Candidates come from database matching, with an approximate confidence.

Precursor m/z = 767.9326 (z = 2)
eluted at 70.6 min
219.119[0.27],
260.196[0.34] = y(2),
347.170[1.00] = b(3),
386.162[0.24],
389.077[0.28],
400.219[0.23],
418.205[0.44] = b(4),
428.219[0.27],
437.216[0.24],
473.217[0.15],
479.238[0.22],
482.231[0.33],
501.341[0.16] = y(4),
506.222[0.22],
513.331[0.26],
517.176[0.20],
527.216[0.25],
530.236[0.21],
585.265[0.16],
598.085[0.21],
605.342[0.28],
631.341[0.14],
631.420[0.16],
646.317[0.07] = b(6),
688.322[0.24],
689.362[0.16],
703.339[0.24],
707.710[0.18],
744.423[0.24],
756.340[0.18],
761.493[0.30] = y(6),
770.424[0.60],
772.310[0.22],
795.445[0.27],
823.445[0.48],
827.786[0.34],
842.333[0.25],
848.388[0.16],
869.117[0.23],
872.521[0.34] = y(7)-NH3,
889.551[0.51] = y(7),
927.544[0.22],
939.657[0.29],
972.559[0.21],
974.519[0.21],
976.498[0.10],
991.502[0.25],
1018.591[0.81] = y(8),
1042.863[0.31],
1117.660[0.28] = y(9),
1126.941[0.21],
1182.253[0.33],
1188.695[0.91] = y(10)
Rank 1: AFQAVEQFLQILK (prob. 99%)
Elemental formula: C73H115N17O19 | Observed mass: 1533.851 Da

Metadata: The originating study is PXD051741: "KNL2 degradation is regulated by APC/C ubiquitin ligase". organism=Arabidopsis thaliana. Sample details: extract: IgG bead affinity purification, in-gel tryptic digest. The peptides result from digestion with trypsin. The data come from maXis.